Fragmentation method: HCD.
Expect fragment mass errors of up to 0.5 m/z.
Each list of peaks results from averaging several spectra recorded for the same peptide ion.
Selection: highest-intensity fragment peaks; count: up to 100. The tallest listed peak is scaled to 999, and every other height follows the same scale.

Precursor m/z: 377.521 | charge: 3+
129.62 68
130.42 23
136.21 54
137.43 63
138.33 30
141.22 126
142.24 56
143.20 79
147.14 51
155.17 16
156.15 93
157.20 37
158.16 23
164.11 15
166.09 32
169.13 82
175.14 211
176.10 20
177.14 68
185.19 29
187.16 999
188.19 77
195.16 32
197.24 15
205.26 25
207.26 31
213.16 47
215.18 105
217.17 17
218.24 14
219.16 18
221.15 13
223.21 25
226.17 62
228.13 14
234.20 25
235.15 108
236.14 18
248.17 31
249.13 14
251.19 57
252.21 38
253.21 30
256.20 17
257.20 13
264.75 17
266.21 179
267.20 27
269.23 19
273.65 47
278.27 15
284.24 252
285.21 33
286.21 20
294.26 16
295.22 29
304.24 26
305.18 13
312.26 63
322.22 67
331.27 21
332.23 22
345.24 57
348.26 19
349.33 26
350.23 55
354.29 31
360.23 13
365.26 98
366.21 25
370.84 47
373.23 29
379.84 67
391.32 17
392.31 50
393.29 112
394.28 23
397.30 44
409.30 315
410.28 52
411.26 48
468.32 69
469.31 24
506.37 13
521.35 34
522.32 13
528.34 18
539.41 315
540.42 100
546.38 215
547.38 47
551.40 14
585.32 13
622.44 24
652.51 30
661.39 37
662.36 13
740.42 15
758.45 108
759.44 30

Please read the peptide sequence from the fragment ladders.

The precursor is at m/z 377.521, its charge is 3+, and its neutral mass is 1129.541 Da.

Reading the y ions from the C-terminus, with water plus a proton (19.018) as the start:
y1 175.14: +156.12 = R
y2 312.26: +137.12 = H
y3 409.30: +97.04 = P
y4 546.38: +137.08 = H
y5 661.39: +115.01 = D
y6 758.45: +97.06 = P
MH+ - last y ion: 372.10 = perhaps W + W

b series, reading in from the N-terminus, initial value a proton (1.007):
b2 169.13: +168.12 = possibly A + P
b3 226.17: +57.04 = G
b4 373.23: +147.06 = F

These singly charged ions give only part of the sequence: {168.12}GFPDHPHR.

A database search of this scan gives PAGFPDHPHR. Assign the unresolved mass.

The gap of 168.12 is PA, calculated 168.090.
Total: 1129.542 Da calculated, 1129.541 Da from the precursor.

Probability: 0.99
Assigned peaks: 175.14: y1, 312.26: y2, 409.30: y3, 546.38: y4, 661.39: y5, 331.27: y5(2+), 758.45: y6, 169.13: b2, 226.17: b3, 373.23: b4, 187.16: b4(2+), 284.24: b6-H2O(2+), 141.22: a2, 547.38: y4+i, 662.36: y5+i, 759.44: y6+i